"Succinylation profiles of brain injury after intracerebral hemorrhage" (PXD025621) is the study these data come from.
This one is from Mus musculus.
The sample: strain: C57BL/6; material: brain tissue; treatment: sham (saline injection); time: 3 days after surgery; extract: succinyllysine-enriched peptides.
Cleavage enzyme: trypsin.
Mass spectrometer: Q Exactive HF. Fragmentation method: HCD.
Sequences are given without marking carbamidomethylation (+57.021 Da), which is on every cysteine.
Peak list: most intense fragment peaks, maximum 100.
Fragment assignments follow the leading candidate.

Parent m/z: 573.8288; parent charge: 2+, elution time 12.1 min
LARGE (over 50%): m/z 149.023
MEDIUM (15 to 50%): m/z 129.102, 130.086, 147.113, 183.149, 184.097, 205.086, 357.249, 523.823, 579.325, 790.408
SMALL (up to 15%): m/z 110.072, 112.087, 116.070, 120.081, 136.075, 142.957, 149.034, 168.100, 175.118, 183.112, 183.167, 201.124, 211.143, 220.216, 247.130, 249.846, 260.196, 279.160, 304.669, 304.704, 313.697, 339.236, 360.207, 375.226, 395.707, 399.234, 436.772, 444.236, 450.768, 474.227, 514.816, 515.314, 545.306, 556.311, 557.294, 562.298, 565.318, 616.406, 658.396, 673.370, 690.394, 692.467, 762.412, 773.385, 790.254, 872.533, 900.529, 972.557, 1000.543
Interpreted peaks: 147.113 y1 +K, 260.196 y2 +I, 357.249 y3 +P, 399.234 b3 +RLE, 562.298 b4 +Y, 790.408 b5 +K(+100.02), 395.707 b5^2, 444.236 b6^2 +P, 1000.543 b7 +I, 129.102 y1-18, 130.086 y1-17, 339.236 y3-18, 773.385 b5-17, 762.412 a5, 565.318 precursor-17^2, 112.087 Imm-R-17, 136.075 Imm-Y
Proposed sequence: RLEYK(+100.02)PIK, very high, 98%
Mods: succinylation on K5; Theoretical neutral mass: 1145.6445 Da; Bonds covered: 5 of 7; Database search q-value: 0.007